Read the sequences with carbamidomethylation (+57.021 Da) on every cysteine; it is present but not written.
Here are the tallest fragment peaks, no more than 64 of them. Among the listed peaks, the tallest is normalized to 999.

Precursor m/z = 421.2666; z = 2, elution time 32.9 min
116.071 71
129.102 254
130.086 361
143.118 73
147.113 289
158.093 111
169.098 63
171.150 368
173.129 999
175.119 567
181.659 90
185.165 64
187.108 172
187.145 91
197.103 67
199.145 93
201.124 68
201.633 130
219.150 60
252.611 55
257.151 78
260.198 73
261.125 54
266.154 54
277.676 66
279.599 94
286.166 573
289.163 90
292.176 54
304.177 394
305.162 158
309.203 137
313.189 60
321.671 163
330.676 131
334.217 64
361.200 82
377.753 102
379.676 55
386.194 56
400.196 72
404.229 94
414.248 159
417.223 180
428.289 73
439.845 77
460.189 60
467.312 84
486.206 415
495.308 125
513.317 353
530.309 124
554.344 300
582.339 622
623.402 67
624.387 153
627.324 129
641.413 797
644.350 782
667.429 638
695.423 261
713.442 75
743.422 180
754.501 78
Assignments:
173.129	a_2
641.413	y_6
667.429	a_7
582.339	b_6
130.086	y_1-NH3
554.344	a_6
147.113	y_1
695.423	b_7
129.102	y_1-H2O
414.248	b_4
624.387	y_6-NH3
377.753	y_7 2+
754.501	y_7
260.198	y_2
428.289	y_4
201.124	b_2
Proposed sequence: SLGRPAIK
Certainty: 0.99
Lower-ranked matches: none found
PTMs: none
Calculated monoisotopic mass: 840.5181 Da
Mass error: +0.6 ppm
Bond coverage: 5 of 7
From protein: Probable acyl-CoA dehydrogenase FadE23 (fadE23, P95186)
Position in protein: 183-190
Precursor neutral mass: 840.519 Da

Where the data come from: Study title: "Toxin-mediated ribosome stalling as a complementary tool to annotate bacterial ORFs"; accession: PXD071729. Organism(s): Mycobacterium tuberculosis H37Rv. Protein cleavage by trypsin. The data come from Orbitrap Eclipse.